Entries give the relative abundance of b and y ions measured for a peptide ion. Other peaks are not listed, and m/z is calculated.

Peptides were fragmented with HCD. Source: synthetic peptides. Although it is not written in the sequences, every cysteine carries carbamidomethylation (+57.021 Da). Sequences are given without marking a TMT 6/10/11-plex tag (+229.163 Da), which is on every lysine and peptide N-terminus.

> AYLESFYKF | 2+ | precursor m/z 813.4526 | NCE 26
301.207	400	b1
464.271	270	b2
523.344	170	y2
577.355	350	b3
686.407	240	y3
706.397	519	b4
730.913	999	b8++
793.429	210	b5
920.508	609	y5
940.498	190	b6
1049.551	460	y6
1103.561	160	b7
1162.635	330	y7
1325.698	460	y8

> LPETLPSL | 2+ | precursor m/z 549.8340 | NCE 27
132.102	10	y1
219.134	70	y2
316.187	999	y3
343.254	90	b1
429.271	20	y4
569.350	30	b3
670.397	230	b4
783.481	959	b5
967.566	20	b7

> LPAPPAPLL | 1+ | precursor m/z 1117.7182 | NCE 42
245.186	100	y2
342.239	450	y3
343.254	999	b1
413.276	50	y4
440.307	330	b2
510.329	60	y5
511.344	300	b3
607.381	300	y6
608.397	20	b4

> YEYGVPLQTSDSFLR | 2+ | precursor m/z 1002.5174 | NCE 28
175.119	150	y1
393.234	200	b1
435.271	20	y3
522.303	699	y4
582.306	20	y10++
637.330	20	y5
685.339	190	b3
742.361	220	b4
825.410	50	y7
841.429	999	b5
953.469	60	y8
1051.566	50	b7
1163.605	779	y10
1179.625	70	b8
1262.674	50	y11
1280.672	30	b9
1319.695	150	y12
1482.731	360	b11
1611.801	50	y14

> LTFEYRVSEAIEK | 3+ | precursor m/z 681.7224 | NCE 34
343.254	289	b1
376.276	999	y1
444.302	180	b2
505.318	361	y2
520.292	120	b6++
591.370	144	b3
618.402	253	y3
662.377	590	y9++
677.864	156	b9++
689.440	277	y4
713.382	84	b10++
720.413	638	b4
769.924	72	b11++
818.482	120	y5
850.956	241	y12++
883.476	132	b5
905.514	229	y6
1004.583	156	y7

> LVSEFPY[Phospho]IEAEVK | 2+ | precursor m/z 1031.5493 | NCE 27
343.254	270	b1
376.276	400	y1
442.323	460	b2
475.344	210	y2
529.355	140	b3
604.387	90	y3
629.320	70	y8++
658.397	719	b4
675.424	150	y4
804.466	100	y5
805.466	999	b5
1145.548	70	b7
1257.633	739	y8
1258.632	320	b8
1387.675	120	b9
1404.701	350	y9
1620.776	190	y11
1686.823	150	b12
1719.844	90	y12

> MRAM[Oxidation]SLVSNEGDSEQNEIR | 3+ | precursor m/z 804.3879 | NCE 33
175.119	939	y1
259.160	200	b2++
288.203	909	y2
294.678	60	b3++
361.211	140	b1
368.196	30	b4++
411.712	100	b5++
417.246	120	y3
468.254	100	b6++
517.312	70	b2
517.788	100	b7++
531.289	240	y4
561.304	70	b8++
588.349	30	b3
618.326	60	b9++
659.347	430	y5
682.847	40	b10++
768.871	70	b12++
788.390	220	y6
822.416	60	b5
875.422	999	y7
935.500	70	b6
990.449	150	y8
1047.470	609	y9
1176.513	180	y10
1290.556	150	y11
1377.588	260	y12
1476.656	50	y13
1589.740	40	y14